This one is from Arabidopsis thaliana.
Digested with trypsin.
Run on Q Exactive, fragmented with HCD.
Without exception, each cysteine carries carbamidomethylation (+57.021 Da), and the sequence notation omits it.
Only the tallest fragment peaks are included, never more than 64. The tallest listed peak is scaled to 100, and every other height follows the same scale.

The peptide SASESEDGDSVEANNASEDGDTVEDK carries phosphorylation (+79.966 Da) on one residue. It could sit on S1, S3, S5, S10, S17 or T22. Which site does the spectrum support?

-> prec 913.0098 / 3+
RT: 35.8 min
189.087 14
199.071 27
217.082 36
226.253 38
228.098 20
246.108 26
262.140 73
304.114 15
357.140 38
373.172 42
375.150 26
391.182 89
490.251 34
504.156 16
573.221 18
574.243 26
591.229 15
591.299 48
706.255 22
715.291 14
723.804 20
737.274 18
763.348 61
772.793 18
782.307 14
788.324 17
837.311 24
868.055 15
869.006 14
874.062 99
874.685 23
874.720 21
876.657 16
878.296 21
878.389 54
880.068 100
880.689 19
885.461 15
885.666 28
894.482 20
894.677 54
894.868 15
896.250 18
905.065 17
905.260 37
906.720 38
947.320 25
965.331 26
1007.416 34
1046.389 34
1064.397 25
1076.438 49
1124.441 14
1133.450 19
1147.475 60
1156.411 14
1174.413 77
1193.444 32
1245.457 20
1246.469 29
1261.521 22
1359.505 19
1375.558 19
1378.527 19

The location is S17: SASESEDGDSVEANNAS[Phospho]EDGDTVEDK. S17, not T22, is consistent with y5 at 591.299, y7 at 763.348 and y9 at 1007.416. The fragment evidence, b10 at 965.331, y10 at 1174.413 and b12 at 1193.444, agrees with S17 but not with S10. What is seen for b10 at 965.331, y10 at 1174.413 and b12 at 1193.444 fits S17 and does not fit S5.

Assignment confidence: confident, 99%
Identified fragments: {"y3": 391.182, "y10": 1174.413, "y2": 262.140, "y7": 763.348, "y11-H3PO4": 1147.475, "y10-H3PO4": 1076.438, "y5": 591.299, "y3-H2O": 373.172, "b4-H2O": 357.140, "internal SE": 217.082, "b11-H2O": 1046.389, "y9": 1007.416, "y4": 490.251, "b12": 1193.444, "y23++": 1246.469, "internal SE-H2O": 199.071, "b10": 965.331, "b3": 246.108, "b4": 375.150, "y11-H3PO4++": 574.243, "b10-H2O": 947.320, "b11": 1064.397, "y15++": 837.311, "b7": 706.255, "y12-H3PO4": 1261.521, "b9": 878.296, "b3-H2O": 228.098, "y11": 1245.457, "y14-H3PO4++": 723.804, "y12": 1359.505, "b14": 1378.527, "y13-H3PO4": 1375.558, "y13++": 737.274, "y14++": 772.793, "b6-H2O": 573.221, "y15-H3PO4++": 788.324, "b6": 591.229, "internal SES": 304.114, "y10-H2O": 1156.411, "internal SE-CO": 189.087}